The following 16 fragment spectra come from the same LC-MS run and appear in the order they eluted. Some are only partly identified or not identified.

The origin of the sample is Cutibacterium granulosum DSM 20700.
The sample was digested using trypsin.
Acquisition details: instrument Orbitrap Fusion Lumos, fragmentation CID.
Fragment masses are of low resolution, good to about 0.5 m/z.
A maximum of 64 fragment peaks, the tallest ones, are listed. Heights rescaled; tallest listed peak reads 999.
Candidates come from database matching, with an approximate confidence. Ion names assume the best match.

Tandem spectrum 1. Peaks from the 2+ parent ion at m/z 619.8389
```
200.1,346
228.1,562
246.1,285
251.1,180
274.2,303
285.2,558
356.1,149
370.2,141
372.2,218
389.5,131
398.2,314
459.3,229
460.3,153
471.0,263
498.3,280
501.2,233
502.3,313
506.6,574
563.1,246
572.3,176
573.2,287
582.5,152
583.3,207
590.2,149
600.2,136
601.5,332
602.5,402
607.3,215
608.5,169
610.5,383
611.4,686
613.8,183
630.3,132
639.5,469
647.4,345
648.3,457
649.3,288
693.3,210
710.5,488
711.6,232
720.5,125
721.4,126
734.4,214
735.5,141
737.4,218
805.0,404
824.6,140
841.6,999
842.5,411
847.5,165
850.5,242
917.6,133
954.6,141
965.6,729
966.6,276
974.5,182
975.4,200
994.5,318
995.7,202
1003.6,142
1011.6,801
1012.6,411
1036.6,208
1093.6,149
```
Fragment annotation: none made
Assignment: unassigned
Observed mass: 1237.663 Da

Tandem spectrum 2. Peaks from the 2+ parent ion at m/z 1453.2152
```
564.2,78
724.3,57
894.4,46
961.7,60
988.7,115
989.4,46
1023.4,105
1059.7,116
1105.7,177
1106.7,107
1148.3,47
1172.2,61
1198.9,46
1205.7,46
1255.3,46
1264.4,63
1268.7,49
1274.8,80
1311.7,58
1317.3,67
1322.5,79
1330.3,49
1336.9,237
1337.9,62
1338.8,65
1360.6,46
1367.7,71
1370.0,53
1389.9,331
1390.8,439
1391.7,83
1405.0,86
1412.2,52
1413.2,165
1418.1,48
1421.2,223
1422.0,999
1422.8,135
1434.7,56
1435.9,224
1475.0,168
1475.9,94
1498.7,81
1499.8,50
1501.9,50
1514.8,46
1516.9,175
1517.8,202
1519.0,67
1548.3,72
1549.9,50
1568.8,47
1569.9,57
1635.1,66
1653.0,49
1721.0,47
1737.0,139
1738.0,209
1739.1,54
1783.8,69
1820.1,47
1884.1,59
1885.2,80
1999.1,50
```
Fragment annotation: {"b14": 1389.9, "y15 isotope": 1517.8, "y15": 1516.9, "b17": 1737.0, "b11": 1059.7, "b10": 988.7, "y15-18": 1498.7, "b13": 1274.8, "b18 isotope": 1885.2, "b18": 1884.1, "y20-18": 1999.1, "y13": 1268.7, "y28(2+)": 1418.1}
Assignment: ATIGGRPVHVASQDFTVM[Oxidation]GGSAGETQSTK, 0.90
Cleavages seen: 8 of 28; Observed mass: 2904.416 Da

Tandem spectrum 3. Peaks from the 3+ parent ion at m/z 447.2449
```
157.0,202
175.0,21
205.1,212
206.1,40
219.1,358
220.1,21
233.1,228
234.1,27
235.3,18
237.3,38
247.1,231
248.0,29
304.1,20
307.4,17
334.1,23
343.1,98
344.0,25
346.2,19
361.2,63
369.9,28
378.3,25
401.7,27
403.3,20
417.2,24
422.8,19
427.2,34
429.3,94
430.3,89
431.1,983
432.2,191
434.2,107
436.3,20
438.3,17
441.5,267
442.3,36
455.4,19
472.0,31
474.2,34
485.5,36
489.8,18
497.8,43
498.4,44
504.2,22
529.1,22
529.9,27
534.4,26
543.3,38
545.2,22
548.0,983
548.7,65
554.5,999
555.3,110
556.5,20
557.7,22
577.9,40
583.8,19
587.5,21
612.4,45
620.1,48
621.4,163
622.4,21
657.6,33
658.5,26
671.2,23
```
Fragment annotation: {"y10(2+)": 554.5, "precursor-18(3+)": 441.5, "b2": 233.1, "a2": 205.1, "y1-18": 157.0, "y8(2+)": 434.2, "b4": 474.2, "y1": 175.0}
Assignment: TMLQIHAGLAER, 0.75
Observed mass: 1338.713 Da

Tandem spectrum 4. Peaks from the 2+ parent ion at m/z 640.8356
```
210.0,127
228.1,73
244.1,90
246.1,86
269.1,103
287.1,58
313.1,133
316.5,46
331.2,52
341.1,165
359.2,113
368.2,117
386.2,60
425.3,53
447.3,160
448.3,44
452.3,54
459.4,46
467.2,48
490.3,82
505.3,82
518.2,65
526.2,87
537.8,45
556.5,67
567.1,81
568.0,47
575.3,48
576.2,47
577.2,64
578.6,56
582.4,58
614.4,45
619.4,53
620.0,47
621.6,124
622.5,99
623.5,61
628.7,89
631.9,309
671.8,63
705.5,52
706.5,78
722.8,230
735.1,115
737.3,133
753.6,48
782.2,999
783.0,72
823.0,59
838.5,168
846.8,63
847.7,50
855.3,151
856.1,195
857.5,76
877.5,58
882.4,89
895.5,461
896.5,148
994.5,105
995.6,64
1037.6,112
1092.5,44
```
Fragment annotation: none made
Assignment: none found
Observed mass: 1279.657 Da

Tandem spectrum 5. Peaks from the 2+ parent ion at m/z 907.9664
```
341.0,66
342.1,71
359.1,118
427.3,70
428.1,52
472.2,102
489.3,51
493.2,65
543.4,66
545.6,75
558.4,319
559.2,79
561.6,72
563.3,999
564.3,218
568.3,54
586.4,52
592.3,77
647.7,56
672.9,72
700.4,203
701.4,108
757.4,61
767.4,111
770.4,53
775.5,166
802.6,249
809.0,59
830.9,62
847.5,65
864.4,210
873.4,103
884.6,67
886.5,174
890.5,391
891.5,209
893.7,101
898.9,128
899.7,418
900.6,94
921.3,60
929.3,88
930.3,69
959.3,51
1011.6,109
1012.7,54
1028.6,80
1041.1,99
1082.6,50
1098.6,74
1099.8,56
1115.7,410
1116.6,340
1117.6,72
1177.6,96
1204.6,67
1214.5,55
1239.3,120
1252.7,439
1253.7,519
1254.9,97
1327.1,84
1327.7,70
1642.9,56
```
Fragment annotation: {"y4": 563.3, "b11": 1252.7, "y9": 1115.7, "y9 isotope": 1116.6, "y9(2+)": 558.4, "y13(2+)": 802.6, "y4 isotope": 564.3, "b6": 700.4, "y6": 775.5, "precursor-18(2+)": 898.9, "b3": 359.1, "y8-17": 1011.6, "b6 isotope": 701.4, "b4": 472.2, "y8": 1028.6, "y9-17": 1098.6, "b3-17": 342.1, "b8": 884.6, "b3-18": 341.0, "y6-18": 757.4, "b5-17": 568.3, "y8-17 isotope": 1012.7, "b7-17": 770.4}
Assignment: NPFLLDSPRPDTTWR, 0.95
Cleavages seen: 8 of 14; Observed mass: 1813.918 Da

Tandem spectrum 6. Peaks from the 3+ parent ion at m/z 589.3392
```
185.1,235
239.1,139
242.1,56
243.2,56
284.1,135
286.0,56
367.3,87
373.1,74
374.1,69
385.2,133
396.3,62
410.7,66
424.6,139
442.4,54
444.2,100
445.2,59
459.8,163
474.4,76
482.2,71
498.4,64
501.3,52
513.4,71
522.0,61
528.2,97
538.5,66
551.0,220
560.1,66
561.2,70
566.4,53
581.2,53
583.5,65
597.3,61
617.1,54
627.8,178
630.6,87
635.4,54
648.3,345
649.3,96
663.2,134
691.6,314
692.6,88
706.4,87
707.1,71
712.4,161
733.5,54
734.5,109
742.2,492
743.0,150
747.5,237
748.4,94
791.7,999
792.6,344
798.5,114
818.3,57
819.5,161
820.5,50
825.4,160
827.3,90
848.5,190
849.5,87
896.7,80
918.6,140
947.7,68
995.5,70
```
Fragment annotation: {"y6": 648.3, "y7": 747.5, "a2": 185.1, "y8": 848.5, "b9(2+)": 459.8, "b8": 819.5, "b9": 918.6, "y8(2+)": 424.6, "y6 isotope": 649.3, "y7 isotope": 748.4, "b7": 706.4, "y8 isotope": 849.5, "y9(2+)": 474.4, "b8 isotope": 820.5}
Assignment: VLLHSGVIVTVDTIGDK, 0.70
Observed mass: 1764.996 Da

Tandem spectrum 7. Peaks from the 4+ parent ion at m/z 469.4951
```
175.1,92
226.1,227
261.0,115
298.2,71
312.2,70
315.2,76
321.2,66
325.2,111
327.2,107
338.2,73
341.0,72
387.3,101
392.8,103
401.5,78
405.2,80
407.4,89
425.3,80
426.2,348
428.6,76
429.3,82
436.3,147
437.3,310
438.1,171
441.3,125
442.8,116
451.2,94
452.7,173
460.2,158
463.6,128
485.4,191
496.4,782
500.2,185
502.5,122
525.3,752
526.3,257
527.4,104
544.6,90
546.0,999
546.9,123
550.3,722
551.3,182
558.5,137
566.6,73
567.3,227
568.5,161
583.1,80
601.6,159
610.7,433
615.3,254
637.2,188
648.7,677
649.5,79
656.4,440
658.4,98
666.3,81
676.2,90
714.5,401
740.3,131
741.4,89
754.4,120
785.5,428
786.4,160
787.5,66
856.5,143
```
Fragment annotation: none made
Assignment: unassigned
Observed mass: 1873.951 Da

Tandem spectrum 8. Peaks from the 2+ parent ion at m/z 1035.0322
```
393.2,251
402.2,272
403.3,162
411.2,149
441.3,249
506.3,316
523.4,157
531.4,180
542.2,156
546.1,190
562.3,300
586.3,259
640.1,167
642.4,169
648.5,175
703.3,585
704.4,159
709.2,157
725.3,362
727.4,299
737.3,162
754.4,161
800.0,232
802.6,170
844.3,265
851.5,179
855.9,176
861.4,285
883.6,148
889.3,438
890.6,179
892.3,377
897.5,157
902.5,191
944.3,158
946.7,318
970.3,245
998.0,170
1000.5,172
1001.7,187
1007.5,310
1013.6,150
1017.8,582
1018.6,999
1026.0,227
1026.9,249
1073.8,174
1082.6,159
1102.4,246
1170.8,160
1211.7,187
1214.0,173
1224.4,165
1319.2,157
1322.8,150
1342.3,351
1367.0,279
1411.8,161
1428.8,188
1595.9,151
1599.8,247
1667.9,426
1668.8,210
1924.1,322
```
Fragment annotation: {"y6": 703.3, "b15": 1667.9, "y4": 402.2, "y15": 1599.8, "precursor-18(2+)": 1026.0, "b15 isotope": 1668.8, "y13": 1428.8, "y13-17": 1411.8, "y6 isotope": 704.4, "b10": 1082.6}
Assignment: LRAEGNSPAWQGVWDIAAK, 0.25
Observed mass: 2068.050 Da

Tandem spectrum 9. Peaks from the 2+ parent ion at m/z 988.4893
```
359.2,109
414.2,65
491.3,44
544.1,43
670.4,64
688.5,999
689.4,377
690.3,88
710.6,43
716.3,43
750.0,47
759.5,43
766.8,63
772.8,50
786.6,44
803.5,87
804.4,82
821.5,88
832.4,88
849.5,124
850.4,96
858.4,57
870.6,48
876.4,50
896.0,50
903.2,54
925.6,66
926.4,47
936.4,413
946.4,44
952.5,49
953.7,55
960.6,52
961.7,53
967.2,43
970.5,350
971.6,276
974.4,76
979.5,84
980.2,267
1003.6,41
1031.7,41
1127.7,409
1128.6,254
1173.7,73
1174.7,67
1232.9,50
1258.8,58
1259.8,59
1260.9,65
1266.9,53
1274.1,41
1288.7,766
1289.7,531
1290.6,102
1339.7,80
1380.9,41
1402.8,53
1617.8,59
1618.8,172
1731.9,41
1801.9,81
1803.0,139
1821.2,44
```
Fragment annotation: {"y6": 688.5, "b12": 1288.7, "b12 isotope": 1289.7, "y11": 1127.7, "y6 isotope": 689.4, "y11 isotope": 1128.6, "b7": 849.5, "y3": 359.2, "a7": 821.5, "b7-17": 832.4, "y7": 803.5, "precursor-18(2+)": 979.5, "b17": 1801.9, "b11": 1173.7, "b11 isotope": 1174.7, "b4-18": 414.2, "y6-18": 670.4, "b15": 1617.8, "y12-17": 1266.9, "y7-17": 786.6, "b8": 946.4, "b9": 1003.6, "y13-17": 1380.9}
Assignment: [Acetyl]-SSQSFNRPGAVDLSELAR, 0.70
Observed mass: 1974.964 Da

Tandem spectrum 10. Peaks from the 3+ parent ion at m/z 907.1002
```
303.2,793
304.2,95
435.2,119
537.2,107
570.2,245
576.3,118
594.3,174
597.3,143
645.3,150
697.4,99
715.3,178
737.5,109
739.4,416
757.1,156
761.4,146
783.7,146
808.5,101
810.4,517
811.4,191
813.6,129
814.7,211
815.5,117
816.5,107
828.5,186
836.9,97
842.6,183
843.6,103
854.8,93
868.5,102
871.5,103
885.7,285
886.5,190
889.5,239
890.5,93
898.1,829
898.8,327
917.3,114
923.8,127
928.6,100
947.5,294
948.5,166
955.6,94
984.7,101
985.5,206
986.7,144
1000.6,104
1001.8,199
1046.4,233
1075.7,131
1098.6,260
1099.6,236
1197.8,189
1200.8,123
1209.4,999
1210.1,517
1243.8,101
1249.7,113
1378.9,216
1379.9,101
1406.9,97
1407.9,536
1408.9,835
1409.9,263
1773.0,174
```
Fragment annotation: {"b22(2+)": 1209.4, "y2": 303.2, "y7": 810.4, "y6": 739.4, "y8": 947.5, "y18(2+)": 1001.8, "y7 isotope": 811.4, "b15-18(2+)": 828.5, "b16": 1773.0, "y8 isotope": 948.5, "y14(2+)": 783.7, "y5": 576.3, "b9-17": 1000.6, "b8-17": 871.5, "b17(2+)": 955.6}
Assignment: VLNDEFGIEHGIM[Oxidation]TTVHAYTGDQR, 0.90
Cleavages seen: 7 of 23; Observed mass: 2718.279 Da

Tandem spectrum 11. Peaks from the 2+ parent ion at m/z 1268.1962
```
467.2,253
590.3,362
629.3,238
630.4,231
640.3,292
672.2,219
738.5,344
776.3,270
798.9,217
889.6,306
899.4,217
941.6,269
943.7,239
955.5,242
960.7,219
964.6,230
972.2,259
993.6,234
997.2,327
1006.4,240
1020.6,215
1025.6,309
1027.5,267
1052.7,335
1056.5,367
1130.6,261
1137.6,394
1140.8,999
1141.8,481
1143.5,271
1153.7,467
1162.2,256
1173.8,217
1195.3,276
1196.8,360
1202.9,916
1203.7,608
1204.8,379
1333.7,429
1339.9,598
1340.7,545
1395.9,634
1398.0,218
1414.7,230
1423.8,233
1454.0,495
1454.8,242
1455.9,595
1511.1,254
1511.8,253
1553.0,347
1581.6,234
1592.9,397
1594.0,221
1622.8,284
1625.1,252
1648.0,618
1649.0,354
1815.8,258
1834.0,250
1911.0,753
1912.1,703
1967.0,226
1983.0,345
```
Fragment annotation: none made
Assignment: no confident match
Observed mass: 2534.378 Da

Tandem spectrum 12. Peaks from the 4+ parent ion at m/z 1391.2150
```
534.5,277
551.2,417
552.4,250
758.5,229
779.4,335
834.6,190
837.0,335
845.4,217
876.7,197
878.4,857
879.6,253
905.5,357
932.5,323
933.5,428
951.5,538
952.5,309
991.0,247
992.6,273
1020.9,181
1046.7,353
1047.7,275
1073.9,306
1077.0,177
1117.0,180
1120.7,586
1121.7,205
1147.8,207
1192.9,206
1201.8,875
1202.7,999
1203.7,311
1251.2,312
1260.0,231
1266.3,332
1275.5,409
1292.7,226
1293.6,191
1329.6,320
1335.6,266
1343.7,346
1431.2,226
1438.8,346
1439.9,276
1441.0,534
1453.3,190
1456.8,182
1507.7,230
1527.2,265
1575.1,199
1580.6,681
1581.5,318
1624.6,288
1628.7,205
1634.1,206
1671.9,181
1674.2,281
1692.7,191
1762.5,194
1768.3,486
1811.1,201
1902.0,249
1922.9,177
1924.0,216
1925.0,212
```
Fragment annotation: none made
Assignment: no reliable match
Observed mass: 5560.831 Da

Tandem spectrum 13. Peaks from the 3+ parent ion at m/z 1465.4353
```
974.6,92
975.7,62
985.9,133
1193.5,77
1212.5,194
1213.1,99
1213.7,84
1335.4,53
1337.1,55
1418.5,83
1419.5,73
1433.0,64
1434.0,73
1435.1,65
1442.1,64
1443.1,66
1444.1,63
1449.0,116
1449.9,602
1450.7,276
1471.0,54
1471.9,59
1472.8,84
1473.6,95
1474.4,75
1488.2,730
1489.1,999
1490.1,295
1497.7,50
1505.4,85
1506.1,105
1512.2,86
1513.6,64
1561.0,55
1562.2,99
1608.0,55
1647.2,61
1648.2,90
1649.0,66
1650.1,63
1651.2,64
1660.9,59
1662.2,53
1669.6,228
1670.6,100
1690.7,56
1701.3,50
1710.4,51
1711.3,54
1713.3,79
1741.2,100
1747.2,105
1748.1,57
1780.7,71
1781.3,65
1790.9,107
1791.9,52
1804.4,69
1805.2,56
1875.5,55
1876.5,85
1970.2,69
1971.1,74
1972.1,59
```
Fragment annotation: none made
Assignment: none found
Observed mass: 4393.284 Da

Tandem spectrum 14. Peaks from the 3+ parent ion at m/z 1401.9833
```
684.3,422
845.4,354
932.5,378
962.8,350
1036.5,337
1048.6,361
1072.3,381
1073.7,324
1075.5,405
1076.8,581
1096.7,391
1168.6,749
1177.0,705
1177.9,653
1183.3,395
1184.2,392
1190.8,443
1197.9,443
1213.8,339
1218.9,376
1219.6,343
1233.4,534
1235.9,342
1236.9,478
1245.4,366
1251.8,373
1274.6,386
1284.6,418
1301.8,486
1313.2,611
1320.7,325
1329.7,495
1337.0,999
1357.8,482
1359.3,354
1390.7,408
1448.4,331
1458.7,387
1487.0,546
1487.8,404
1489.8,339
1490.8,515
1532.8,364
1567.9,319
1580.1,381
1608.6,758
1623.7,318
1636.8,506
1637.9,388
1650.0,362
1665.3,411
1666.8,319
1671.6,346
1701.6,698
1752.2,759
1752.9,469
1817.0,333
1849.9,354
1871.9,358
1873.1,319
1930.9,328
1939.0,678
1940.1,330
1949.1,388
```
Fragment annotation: none made
Assignment: unidentified
Observed mass: 4202.928 Da

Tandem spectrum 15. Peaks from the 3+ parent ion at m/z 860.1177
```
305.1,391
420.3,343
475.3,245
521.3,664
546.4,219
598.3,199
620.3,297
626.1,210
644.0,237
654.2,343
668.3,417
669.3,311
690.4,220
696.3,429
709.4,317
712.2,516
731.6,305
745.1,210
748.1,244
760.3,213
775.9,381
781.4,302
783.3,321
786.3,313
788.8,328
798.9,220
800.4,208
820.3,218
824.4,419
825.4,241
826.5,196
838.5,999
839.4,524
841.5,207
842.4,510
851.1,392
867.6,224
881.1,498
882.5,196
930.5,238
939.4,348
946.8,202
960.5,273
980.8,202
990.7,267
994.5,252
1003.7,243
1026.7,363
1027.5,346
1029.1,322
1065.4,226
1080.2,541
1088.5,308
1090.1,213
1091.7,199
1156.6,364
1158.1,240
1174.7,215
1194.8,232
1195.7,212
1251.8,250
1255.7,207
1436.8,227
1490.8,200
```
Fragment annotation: none made
Assignment: no peptide assigned
Observed mass: 2577.331 Da

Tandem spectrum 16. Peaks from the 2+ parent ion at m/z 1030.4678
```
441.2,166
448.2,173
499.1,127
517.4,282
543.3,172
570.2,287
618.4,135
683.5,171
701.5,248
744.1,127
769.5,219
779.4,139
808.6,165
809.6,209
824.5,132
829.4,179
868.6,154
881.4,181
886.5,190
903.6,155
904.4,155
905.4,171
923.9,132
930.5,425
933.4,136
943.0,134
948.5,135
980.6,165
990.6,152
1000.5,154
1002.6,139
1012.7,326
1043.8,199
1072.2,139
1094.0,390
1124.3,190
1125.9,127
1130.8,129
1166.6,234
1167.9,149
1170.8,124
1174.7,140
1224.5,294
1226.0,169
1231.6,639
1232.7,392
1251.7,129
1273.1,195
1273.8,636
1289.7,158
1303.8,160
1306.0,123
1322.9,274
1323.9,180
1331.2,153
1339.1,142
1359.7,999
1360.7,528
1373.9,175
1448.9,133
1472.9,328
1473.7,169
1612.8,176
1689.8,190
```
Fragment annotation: none made
Assignment: not identified
Observed mass: 2058.921 Da